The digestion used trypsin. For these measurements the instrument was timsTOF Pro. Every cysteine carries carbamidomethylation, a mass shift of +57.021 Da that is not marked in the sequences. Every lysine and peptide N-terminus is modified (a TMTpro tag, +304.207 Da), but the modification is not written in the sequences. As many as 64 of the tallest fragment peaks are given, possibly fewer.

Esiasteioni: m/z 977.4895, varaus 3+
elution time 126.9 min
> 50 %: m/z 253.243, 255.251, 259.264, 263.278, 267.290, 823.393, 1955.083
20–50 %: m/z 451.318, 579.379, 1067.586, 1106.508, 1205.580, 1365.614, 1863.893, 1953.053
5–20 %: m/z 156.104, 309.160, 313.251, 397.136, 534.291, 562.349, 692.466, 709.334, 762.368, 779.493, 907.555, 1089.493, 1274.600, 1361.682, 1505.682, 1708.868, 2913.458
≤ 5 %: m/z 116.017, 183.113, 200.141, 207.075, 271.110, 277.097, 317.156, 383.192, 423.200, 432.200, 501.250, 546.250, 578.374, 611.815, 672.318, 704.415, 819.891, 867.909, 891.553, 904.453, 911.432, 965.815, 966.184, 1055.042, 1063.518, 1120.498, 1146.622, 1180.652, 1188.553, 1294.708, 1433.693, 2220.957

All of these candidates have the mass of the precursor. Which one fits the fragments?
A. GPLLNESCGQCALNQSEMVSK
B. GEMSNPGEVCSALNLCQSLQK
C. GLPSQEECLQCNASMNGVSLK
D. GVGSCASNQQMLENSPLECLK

B fits best.

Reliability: 99%
Peaks accounted for:
ion	m/z
y(1)	451.318
y(2)	579.379
y(3)	692.466
y(4)	779.493
y(5)	907.555
y(6)	1067.586
y(6)²⁺	534.291
y(7)	1180.652
y(8)	1294.708
b(5)	823.393
b(8)	1106.508
b(9)	1205.580
b(10)	1365.614
b(15)	1863.893
y(2)-NH3	562.349
y(12)-NH3	1708.868
b(8)-NH3	1089.493
b(9)-NH3	1188.553
b(12)-H2O	1505.682
int. PGEV	383.192
int. LNLC	501.250